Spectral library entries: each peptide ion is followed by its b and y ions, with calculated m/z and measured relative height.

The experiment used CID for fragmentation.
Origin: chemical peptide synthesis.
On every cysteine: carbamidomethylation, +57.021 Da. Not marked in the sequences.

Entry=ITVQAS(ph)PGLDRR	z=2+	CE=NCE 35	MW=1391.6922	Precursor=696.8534
MZ, Abund, Annotation
215.139, 100, b2
314.207, 300, b3
331.220, 6802, y2
357.206, 600, y6^2
442.266, 700, b4
446.247, 500, y3
476.224, 300, y8^2
513.303, 400, b5
540.253, 1300, y9^2
559.331, 500, y4
589.788, 1500, y10^2
609.798, 500, b11^2
616.353, 800, y5
640.311, 1500, y11^2
680.302, 2400, b6
713.405, 10000, y6
777.354, 200, b7
834.376, 200, b8
880.404, 800, y7
947.460, 400, b9
951.441, 1100, y8
1062.487, 3899, b10
1079.499, 200, y9
1218.588, 300, b11

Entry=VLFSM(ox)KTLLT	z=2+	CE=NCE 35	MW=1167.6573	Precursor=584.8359
MZ, Abund, Annotation
213.160, 1000, b2
233.150, 1100, y2
346.234, 100, y3
360.228, 500, b3
361.709, 100, y6^2
405.225, 100, y7^2
412.223, 400, b7^2
447.281, 400, y4
468.765, 3301, b8^2
478.760, 4199, y8^2
525.307, 10000, b9^2
535.302, 1300, y9^2
575.376, 6099, y5
594.296, 800, b5
722.412, 700, y6
809.444, 1600, y7
823.438, 900, b7
936.522, 4700, b8
956.512, 3201, y8
1049.606, 2100, b9

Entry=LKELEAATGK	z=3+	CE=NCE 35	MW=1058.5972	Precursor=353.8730
MZ, Abund, Annotation
147.113, 600, y1
153.095, 200, y3^2
186.118, 300, b3^2
188.613, 1200, y4^2
204.134, 1200, y2
224.132, 2600, y5^2
242.186, 800, b2
288.653, 400, y6^2
305.182, 7002, y3
307.181, 8101, b5^2
342.700, 3999, b6^2
345.195, 1400, y7^2
371.229, 400, b3
376.219, 6499, y4
378.219, 1100, b7^2
409.716, 300, y8^2
428.742, 800, b8^2
447.256, 10000, y5
457.253, 400, b9^2
473.764, 4500, y9^2
484.313, 1200, b4
576.299, 400, y6
613.356, 2400, b5
684.393, 1200, b6
755.430, 100, b7

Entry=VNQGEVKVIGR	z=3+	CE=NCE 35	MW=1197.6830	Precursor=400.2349
MZ, Abund, Annotation
214.119, 1100, b2
222.650, 200, y4^2
232.140, 400, y2
286.698, 400, y5^2
336.232, 2000, y6^2
342.177, 400, b3
345.224, 700, y3
378.206, 200, b7^2
429.264, 2100, y8^2
444.293, 900, y4
493.293, 5400, y9^2
528.241, 400, b5
550.315, 10000, y10^2

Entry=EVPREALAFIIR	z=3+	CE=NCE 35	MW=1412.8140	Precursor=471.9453
MZ, Abund, Annotation
175.119, 200, y1
201.147, 700, y3^2
229.118, 600, b2
274.681, 1899, y4^2
288.203, 2200, y2
310.200, 1500, y5^2
366.742, 700, y6^2
398.222, 900, b7^2
401.287, 4700, y3
402.261, 900, y7^2
433.740, 1200, b8^2
507.274, 800, b9^2
544.832, 100, y9^2
548.355, 7202, y4
563.816, 300, b10^2
593.359, 10000, y10^2
611.315, 100, b5
619.393, 4600, y5
620.358, 1600, b11^2
682.352, 100, b6
732.477, 700, y6
795.436, 200, b7
866.473, 200, b8

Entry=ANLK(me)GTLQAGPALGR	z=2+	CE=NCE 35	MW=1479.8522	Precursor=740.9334
MZ, Abund, Annotation
232.140, 400, y2
299.171, 200, b3
345.224, 300, y3
385.219, 100, y8^2
416.262, 100, y4
441.282, 200, b4
456.269, 100, b9^2
484.780, 200, b10^2
492.285, 100, y10^2
498.303, 800, b5
513.314, 900, y5
520.796, 300, y11^2
533.306, 200, b11^2
568.825, 300, b12^2
570.336, 2400, y6
591.851, 3601, y12^2
599.351, 800, b6
625.367, 500, b13^2
641.373, 2800, y7
648.393, 3101, y13^2
653.878, 500, b14^2
705.415, 1000, y14^2
712.435, 2600, b7
769.432, 2200, y8
840.494, 1300, b8
882.516, 2300, y9
911.531, 1000, b9
968.552, 600, b10
983.563, 1801, y10
1040.585, 10000, y11
1065.605, 200, b11
1136.642, 500, b12
1182.695, 900, y12
1249.726, 400, b13
1295.779, 100, y13
1306.748, 400, b14

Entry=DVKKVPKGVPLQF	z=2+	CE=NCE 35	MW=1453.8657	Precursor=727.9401
MZ, Abund, Annotation
294.145, 800, y2
343.198, 300, b3
407.229, 100, y3
471.293, 1200, b4
504.282, 5000, y4
524.829, 200, b10^2
556.845, 500, y10^2
570.361, 4299, b5
581.371, 700, b11^2
603.350, 300, y5
620.892, 3201, y11^2
645.401, 5498, b12^2
660.372, 300, y6
667.414, 200, b6
670.427, 4800, y12^2
788.466, 400, y7
795.509, 600, b7
852.530, 200, b8
885.519, 10000, y8
951.599, 7300, b9
984.588, 4399, y9
1048.651, 200, b10
1112.683, 3401, y10
1161.735, 1400, b11
1240.778, 200, y11

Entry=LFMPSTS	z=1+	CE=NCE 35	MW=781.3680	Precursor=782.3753
MZ, Abund, Annotation
261.160, 200, b2
391.182, 10000, y4
392.200, 300, b3
489.253, 200, b4
522.223, 3201, y5
576.285, 300, b5
669.291, 200, y6
677.333, 2600, b6

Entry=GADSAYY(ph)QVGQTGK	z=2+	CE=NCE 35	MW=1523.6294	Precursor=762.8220
MZ, Abund, Annotation
244.093, 200, b3
305.182, 2100, y3
331.125, 700, b4
402.162, 1899, b5
433.241, 1200, y4
490.262, 7900, y5
562.245, 800, y9^2
565.225, 1500, b6
589.330, 2800, y6
597.763, 400, y10^2
641.279, 1700, y11^2
698.793, 1600, y12^2
717.389, 3000, y7
734.311, 200, y13^2
808.255, 1600, b7
936.313, 1500, b8
960.419, 6802, y8
1035.382, 5801, b9
1092.403, 2000, b10
1123.482, 10000, y9
1194.519, 2500, y10
1220.462, 3101, b11
1281.551, 400, y11
1321.510, 1600, b12
1378.531, 500, b13